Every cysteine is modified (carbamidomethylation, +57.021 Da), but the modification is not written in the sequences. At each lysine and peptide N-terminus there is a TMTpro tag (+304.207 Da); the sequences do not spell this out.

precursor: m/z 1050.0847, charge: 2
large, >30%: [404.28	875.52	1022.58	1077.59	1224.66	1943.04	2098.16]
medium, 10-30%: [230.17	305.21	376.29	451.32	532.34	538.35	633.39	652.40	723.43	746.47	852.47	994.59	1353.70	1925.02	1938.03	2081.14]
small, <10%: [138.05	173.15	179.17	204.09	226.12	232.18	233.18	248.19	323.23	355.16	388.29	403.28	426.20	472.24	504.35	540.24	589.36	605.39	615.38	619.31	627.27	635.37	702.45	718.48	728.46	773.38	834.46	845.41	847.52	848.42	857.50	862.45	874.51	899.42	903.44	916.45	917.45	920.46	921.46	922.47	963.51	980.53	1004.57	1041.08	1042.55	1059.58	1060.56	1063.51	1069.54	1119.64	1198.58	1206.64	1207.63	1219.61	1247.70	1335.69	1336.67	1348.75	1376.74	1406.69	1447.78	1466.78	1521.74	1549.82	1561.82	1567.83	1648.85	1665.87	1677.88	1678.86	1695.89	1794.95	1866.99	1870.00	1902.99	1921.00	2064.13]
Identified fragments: 226.12 int. PQ; 305.21 whole tag; 355.16 int. PQE; 376.29 a1; 404.28 b1; 426.20 int. PQEA; 451.32 y1; 472.24 int. QTLE; 504.35 a2; 532.34 b2; 538.35 y2; 540.24 int. PQEAN; 605.39 a3; 615.38 b3-H2O; 627.27 int. PQEANS; 633.39 b3; 635.37 y3-NH3; 652.40 y3; 718.48 a4; 723.43 y4; 728.46 b4-H2O; 746.47 b4; 834.46 y5-H2O; 847.52 a5; 852.47 y5; 857.50 b5-H2O; 875.52 b5; 963.51 y6-NH3; 980.53 y6; 994.59 a6; 1004.57 b6-H2O; 1022.58 b6; 1041.08 parent-H2O²⁺; 1059.58 y7-H2O; 1060.56 y7-NH3; 1077.59 y7; 1119.64 b7; 1206.64 y8-H2O; 1207.63 y8-NH3; 1224.66 y8; 1247.70 b8; 1335.69 y9-H2O; 1336.67 y9-NH3; 1348.75 a9; 1353.70 y9; 1376.74 b9; 1447.78 b10; 1466.78 y10; 1549.82 y11-H2O; 1561.82 b11; 1567.83 y11; 1648.85 b12; 1677.88 y12-H2O; 1678.86 y12-NH3; 1695.89 y12
Plausible peptides:
- VQTLEFPQEANSK (99%)
PTMs: only the fixed ones; Chemical formula: C81[13C]14H153N19[15N]4O29; Calculated monoisotopic mass: 2098.1556 Da; Mass error: -0.3 ppm; Explained intensity: 70%; Cleavages seen: 12 of 12; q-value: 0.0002; Neutral mass: 2098.155 Da; Order taken from the database: none

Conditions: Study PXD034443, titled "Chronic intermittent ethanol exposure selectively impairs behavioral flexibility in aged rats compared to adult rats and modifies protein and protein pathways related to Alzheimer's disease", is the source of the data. The sample comes from Rattus norvegicus. Peptides were produced with trypsin as the protease. The instrument was Q Exactive HF.